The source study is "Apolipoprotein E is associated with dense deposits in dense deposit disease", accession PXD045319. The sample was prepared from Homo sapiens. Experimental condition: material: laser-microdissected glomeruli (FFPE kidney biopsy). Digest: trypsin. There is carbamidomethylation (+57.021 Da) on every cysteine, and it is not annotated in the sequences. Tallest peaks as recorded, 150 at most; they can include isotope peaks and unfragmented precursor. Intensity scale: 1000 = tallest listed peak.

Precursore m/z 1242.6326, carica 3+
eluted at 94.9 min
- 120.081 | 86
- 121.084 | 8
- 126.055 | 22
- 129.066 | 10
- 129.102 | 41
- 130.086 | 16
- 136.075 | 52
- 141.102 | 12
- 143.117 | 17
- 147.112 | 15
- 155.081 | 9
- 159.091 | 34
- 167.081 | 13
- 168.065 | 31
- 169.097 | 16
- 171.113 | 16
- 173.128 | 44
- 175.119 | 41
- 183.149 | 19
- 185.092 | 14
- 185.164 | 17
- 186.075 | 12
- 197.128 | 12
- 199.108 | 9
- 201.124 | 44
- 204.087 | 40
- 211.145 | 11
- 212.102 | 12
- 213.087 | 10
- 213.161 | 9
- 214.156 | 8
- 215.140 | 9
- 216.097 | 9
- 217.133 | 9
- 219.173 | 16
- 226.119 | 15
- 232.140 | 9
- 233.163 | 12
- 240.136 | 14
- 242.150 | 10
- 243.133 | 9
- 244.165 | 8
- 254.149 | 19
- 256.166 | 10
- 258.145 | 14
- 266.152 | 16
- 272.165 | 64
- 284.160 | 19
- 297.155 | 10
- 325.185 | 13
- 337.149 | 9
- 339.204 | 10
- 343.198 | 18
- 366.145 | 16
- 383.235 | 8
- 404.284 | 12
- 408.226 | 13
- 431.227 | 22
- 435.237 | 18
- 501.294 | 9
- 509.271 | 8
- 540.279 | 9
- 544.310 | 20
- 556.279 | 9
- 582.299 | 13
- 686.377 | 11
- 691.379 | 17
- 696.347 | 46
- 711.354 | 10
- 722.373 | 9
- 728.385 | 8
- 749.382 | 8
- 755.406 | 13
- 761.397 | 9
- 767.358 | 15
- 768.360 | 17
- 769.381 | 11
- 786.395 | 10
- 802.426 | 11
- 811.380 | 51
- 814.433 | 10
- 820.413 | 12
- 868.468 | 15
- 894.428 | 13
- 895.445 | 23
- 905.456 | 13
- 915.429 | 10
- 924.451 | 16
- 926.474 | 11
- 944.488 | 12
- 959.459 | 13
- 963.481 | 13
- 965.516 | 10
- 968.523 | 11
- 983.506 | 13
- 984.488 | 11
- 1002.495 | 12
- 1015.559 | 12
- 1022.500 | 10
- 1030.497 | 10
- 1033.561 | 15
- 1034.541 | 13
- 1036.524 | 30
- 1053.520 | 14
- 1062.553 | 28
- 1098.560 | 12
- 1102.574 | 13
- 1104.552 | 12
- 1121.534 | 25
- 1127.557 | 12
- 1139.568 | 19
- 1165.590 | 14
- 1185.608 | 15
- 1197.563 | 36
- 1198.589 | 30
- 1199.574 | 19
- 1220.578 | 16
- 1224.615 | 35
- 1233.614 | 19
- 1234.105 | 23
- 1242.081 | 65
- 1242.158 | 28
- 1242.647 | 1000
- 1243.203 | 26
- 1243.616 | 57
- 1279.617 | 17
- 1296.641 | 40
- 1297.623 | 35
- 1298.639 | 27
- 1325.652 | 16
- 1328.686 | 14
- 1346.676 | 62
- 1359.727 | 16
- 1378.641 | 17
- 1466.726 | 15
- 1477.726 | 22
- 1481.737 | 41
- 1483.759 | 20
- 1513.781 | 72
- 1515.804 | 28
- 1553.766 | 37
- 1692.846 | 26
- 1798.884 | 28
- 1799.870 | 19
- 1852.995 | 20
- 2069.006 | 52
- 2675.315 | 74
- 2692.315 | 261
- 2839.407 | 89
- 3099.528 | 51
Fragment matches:
175.119 → y1
435.237 → y3
582.299 → y4
696.347 → y5
811.380 → y6
924.451 → y7
1197.563 → y9
1296.641 → y10
1553.766 → y13
1798.884 → y16
201.124 → b2
272.165 → b3
343.198 → b4
1033.561 → b10
1036.524 → b20^2+
1515.804 → b29^2+
1279.617 → y10-17
2675.315 → y24-18
254.149 → b3-18
325.185 → b4-18
509.271 → b6-18
755.406 → b8-18
1015.559 → b10-18
173.128 → a2
244.165 → a3
240.136 → AAP internal
242.150 → VAA internal
258.145 → ASV internal
266.152 → PSV-18 internal
284.160 → PSV internal
339.204 → VAAP internal
408.226 → FIF internal
431.227 → PSVF internal
544.310 → PSVFI internal
691.379 → PSVFIF internal
120.081 → F immonium
136.075 → Y immonium
121.084 → F immonium isotope
Possible identities: {"TVAAPSVFIFPPSDEQLKSGTASVVCLLN(deam)NFYPR": "90%"}
Mods: deamidation on N29 | Theoretical neutral mass: 3724.8811 Da | Matched intensity: 24% | Bond coverage: 15 of 33 | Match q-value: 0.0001 | Measured neutral mass: 3724.876 Da | Residues whose order the peaks leave open: T1-V2, P5-F10, P11-K18, S19-G20, A22-V24, C26-L27, Y32-P33